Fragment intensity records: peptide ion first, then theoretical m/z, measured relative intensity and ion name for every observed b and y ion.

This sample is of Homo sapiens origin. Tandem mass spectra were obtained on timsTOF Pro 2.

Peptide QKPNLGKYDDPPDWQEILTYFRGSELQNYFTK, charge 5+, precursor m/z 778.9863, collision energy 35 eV
peak 628.817 68 = b11++
peak 672.335 60 = y5+
peak 734.857 87 = b13++
peak 745.375 45 = y12++
peak 800.394 14 = y6+
peak 826.907 58 = y13++
peak 827.897 43 = b14++
peak 877.431 77 = y14++
peak 891.926 41 = b15++
peak 913.478 10 = y7+
peak 933.973 100 = y15++
peak 956.447 47 = b16++
peak 990.515 62 = y16++
peak 1012.989 34 = b17++
peak 1042.520 33 = y8+
peak 1055.036 34 = y17++
peak 1119.066 35 = y18++
peak 1120.055 36 = b19++
peak 1159.574 32 = b10+

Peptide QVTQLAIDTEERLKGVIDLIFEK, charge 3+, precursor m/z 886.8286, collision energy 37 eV
peak 228.134 100 = b2+
peak 423.224 81 = y3+
peak 457.241 85 = b4+
peak 536.308 15 = y4+
peak 570.325 55 = b5+
peak 649.392 68 = y5+
peak 715.940 56 = y12++
peak 764.419 69 = y6+
peak 813.446 98 = b14++
peak 976.571 48 = y8+
peak 1033.593 35 = y9+
peak 1045.081 81 = y18++
peak 1101.623 75 = y19++
peak 1118.631 28 = b20++
peak 1165.652 62 = y20++
peak 1216.176 38 = y21++

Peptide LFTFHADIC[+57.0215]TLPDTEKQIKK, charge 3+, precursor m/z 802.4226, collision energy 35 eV
peak 261.160 40 = b2+
peak 362.207 39 = b3+
peak 437.771 4 = y7++
peak 473.245 38 = b8++
peak 516.350 43 = y4+
peak 543.811 50 = y9++
peak 553.260 67 = b9++
peak 600.353 28 = y10++
peak 603.784 55 = b10++
peak 644.445 29 = y5+
peak 646.335 38 = b5+
peak 650.877 100 = y11++
peak 660.326 48 = b11++
peak 717.372 28 = b6+
peak 787.435 27 = y13++
peak 832.399 22 = b7+
peak 844.948 19 = y14++
peak 874.536 20 = y7+
peak 880.467 49 = y15++
peak 945.459 19 = b16++
peak 945.483 4 = b8+
peak 948.996 26 = y16++
peak 989.563 34 = y8+
peak 1022.530 30 = y17++
peak 1073.054 36 = y18++
peak 1086.615 50 = y9+
peak 1105.514 33 = b9+
peak 1130.078 7 = b19++
peak 1146.588 21 = y19++
peak 1199.699 21 = y10+
peak 1206.561 29 = b10+
peak 1319.645 4 = b11+

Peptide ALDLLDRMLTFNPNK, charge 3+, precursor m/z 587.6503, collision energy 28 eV
peak 300.155 33 = b3+
peak 358.208 61 = y3+
peak 399.229 16 = b7++
peak 472.251 50 = y4+
peak 521.292 49 = b9++
peak 526.324 17 = b5+
peak 618.314 98 = y10++
peak 674.856 88 = y11++
peak 720.367 88 = y6+
peak 731.398 68 = y12++
peak 788.911 100 = y13++
peak 797.452 23 = b7+
peak 845.453 59 = y14++
peak 928.492 7 = b8+

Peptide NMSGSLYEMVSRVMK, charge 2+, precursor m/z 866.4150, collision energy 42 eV
peak 246.091 25 = b2+
peak 278.153 51 = y2+
peak 333.123 33 = b3+
peak 377.222 34 = y3+
peak 390.144 68 = b4+
peak 477.176 32 = b5+
peak 533.323 44 = y4+
peak 590.260 42 = b6+
peak 620.355 44 = y5+
peak 719.423 100 = y6+
peak 753.324 13 = b7+
peak 850.464 53 = y7+
peak 882.366 58 = b8+
peak 979.506 67 = y8+
peak 1013.407 36 = b9+
peak 1112.475 33 = b10+
peak 1142.570 44 = y9+
peak 1255.654 57 = y10+
peak 1342.686 31 = y11+
peak 1355.608 49 = b12+
peak 1399.707 32 = y12+
peak 1486.739 8 = y13+
peak 1585.717 14 = b14+

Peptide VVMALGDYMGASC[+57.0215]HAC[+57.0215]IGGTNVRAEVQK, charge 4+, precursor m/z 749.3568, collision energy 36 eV
peak 275.171 48 = y2+
peak 330.185 79 = b3+
peak 401.222 59 = b4+
peak 415.248 32 = y7++
peak 472.270 29 = y8++
peak 514.306 33 = b5+
peak 551.304 16 = y10++
peak 571.327 22 = b6+
peak 574.320 12 = y5+
peak 579.815 37 = y11++
peak 636.357 42 = y12++
peak 686.354 30 = b7+
peak 716.372 15 = y13++
peak 730.421 22 = y6+
peak 751.891 25 = y14++
peak 820.420 39 = y15++
peak 829.489 32 = y7+
peak 900.436 24 = y16++
peak 918.899 36 = b17++
peak 943.532 14 = y8+
peak 943.952 47 = y17++
peak 979.470 27 = y18++
peak 980.458 31 = b9+
peak 1007.981 100 = y19++
peak 1073.501 20 = y20++
peak 1083.465 19 = b21++
peak 1101.601 3 = y10+
peak 1155.033 20 = y21++
peak 1158.623 28 = y11+
peak 1212.546 31 = y22++
peak 1241.057 38 = y23++
peak 1246.569 25 = b24++
peak 1271.707 24 = y12+
peak 1297.599 24 = y24++
peak 1333.118 12 = y25++
peak 1431.737 14 = y13+

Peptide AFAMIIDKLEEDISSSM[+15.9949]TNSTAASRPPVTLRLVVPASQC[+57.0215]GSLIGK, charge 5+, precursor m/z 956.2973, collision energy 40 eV
peak 421.190 86 = b4+
peak 534.274 72 = b5+
peak 559.287 90 = y11++
peak 574.356 55 = y6+
peak 631.328 58 = b11++
peak 647.359 31 = b6+
peak 688.842 100 = b12++
peak 734.387 22 = y7+
peak 762.385 59 = b7+
peak 788.900 98 = b14++
peak 862.445 52 = y8+
peak 875.932 7 = b16++
peak 890.480 66 = b8+
peak 949.477 37 = y9+
peak 1046.601 50 = y20++
peak 1117.567 74 = y11+
peak 1265.588 28 = b24++
peak 1376.677 37 = b12+
peak 1489.761 57 = b13+
peak 1576.793 28 = b14+